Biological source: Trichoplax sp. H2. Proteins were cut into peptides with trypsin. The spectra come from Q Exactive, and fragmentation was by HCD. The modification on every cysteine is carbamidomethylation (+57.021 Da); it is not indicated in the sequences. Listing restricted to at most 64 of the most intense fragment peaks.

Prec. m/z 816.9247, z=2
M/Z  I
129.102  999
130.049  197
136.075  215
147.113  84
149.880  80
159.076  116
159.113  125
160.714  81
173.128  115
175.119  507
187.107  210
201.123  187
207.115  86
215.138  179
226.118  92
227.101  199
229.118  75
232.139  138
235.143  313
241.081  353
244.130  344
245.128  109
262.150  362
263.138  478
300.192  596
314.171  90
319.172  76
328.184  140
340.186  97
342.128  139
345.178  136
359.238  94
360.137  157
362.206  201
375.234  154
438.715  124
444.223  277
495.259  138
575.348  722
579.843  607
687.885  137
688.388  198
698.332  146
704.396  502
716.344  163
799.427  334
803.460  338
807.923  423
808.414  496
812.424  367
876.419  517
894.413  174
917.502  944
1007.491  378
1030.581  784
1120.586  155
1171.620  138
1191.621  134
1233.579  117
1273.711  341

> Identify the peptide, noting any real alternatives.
{"[+42.0106]-SETDKLNVESIISR": "secure, 99%"}

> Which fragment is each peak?
- b1, 130.049
- SI-CO internal, 173.128
- y1, 175.119
- SI internal, 201.123
- VE internal, 229.118
- b2-H2O, 241.081
- DK internal, 244.130
- y2-NH3, 245.128
- y2, 262.150
- b3-H2O, 342.128
- TDK internal, 345.178
- b3, 360.137
- y3, 375.234
- y5, 575.348
- y10^2, 579.843
- y12^2, 687.885
- y12^2+i, 688.388
- b6-H2O, 698.332
- y6, 704.396
- b6, 716.344
- y7, 803.460
- precursor-H2O^2, 807.923
- precursor-NH3^2, 808.414
- y8, 917.502
- y9, 1030.581
- y11, 1273.711

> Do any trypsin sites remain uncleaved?
Missed cleavages: 1; C-terminal to K5.

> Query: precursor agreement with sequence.
The m/z should be 816.9256 in theory, so the error is -1.1 ppm.